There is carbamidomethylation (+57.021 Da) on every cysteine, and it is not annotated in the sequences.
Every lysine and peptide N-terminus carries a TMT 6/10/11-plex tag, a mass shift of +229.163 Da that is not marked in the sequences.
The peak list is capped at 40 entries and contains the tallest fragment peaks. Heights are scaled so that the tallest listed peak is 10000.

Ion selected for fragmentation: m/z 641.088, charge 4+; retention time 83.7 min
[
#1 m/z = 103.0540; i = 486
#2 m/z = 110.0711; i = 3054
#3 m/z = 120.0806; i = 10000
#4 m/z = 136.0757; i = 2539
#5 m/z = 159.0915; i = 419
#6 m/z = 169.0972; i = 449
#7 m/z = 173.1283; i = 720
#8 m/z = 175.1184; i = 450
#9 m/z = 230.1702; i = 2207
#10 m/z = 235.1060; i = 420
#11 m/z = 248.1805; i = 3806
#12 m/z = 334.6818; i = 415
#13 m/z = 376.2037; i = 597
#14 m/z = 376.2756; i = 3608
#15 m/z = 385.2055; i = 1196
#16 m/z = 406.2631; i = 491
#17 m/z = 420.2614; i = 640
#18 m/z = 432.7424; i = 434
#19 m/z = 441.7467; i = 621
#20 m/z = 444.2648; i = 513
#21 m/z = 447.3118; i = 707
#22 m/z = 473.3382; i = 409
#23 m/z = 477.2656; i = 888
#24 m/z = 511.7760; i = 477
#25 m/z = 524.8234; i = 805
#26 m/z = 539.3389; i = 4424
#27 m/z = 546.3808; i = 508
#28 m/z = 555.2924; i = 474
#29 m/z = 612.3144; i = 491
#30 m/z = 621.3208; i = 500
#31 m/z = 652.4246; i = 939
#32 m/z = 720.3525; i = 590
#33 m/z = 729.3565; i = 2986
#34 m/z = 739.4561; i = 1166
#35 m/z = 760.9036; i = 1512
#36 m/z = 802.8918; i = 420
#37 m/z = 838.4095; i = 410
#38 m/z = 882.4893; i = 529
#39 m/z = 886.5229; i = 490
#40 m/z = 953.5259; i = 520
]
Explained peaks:
110.07 → imm. H
120.08 → imm. F
136.08 → imm. Y
230.17 → intact tag
235.11 → internal-FS
334.68 → b4^2+
376.20 → b5-H2O^2+
376.28 → y1
385.21 → b5^2+
432.74 → b6-H2O^2+
441.75 → b6^2+
444.26 → b2
477.27 → b7^2+
511.78 → b8-H2O^2+
539.34 → y2
555.29 → b9-H2O^2+
612.31 → b10-H2O^2+
621.32 → b10^2+
652.42 → y3
720.35 → b12-H2O^2+
729.36 → b12^2+
739.46 → y4
802.89 → b13^2+
838.41 → b14^2+
882.49 → b6
886.52 → y5
953.53 → b7
ID: VDSHTLASSNTDFAFSLYK
Estimated probability: 99%
Mods: only the fixed ones; Chemical formula: C110[13C]8H179N25[15N]2O36; Matched intensity: 78%; Bond coverage: 13 of 18; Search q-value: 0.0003

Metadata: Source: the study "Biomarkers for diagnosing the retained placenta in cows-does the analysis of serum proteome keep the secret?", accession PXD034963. Sample from Bos taurus. Sample conditions: material: serum; time: 12-24 h after calving; mixed groups: retained placenta and physiologic puerperium samples plus pooled internal standard. Protease: trypsin. Data were collected on Q Exactive.